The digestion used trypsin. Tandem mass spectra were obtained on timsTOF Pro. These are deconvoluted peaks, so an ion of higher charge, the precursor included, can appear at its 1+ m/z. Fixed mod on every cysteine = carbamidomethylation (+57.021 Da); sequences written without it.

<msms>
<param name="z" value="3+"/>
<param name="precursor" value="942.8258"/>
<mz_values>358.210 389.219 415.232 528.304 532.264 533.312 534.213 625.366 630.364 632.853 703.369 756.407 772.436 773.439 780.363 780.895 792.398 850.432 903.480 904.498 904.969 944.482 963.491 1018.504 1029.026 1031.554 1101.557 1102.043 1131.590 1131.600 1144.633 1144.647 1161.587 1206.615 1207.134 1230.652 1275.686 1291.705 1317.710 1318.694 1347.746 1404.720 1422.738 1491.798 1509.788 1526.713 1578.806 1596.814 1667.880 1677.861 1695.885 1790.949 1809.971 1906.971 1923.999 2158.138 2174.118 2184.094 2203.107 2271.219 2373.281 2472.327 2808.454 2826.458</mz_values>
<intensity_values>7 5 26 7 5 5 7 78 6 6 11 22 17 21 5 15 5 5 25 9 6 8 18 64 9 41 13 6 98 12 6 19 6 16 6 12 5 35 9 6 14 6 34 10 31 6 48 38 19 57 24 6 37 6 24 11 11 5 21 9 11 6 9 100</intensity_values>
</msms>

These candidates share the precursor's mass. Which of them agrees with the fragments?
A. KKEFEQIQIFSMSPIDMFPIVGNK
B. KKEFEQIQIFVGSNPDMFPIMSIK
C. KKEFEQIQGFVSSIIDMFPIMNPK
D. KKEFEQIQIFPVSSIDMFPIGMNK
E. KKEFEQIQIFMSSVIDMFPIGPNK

E (KKEFEQIQIFMSSVIDMFPIGPNK).

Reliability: very strong
Identified fragments:
ion	m/z
precursor	2826.458
y(10)	1131.590
y(6)	625.366
y(9)	1018.504
b(14)-18	1677.861
b(13)-18	1578.806
b(8)	1031.554
b(13)	1596.814
b(10)	1291.705
b(11)	1422.738
b(12)	1509.788
y(4)	415.232
b(7)	903.480
b(16)	1923.999
b(14)	1695.885
a(14)	1667.880
y(7)	772.436
b(20)^2+	1206.615
b(18)^2+	1101.557
y(11)	1230.652
b(11)-17^2+	703.369
y(12)	1317.710
y(5)	528.304
y(3)	358.210
b(9)	1144.633
b(15)-18	1790.949
b(16)-17	1906.971
y(13)	1404.720
b(15)^2+	904.969
b(18)-18	2184.094
b(4)	533.312
int(QIF)	389.219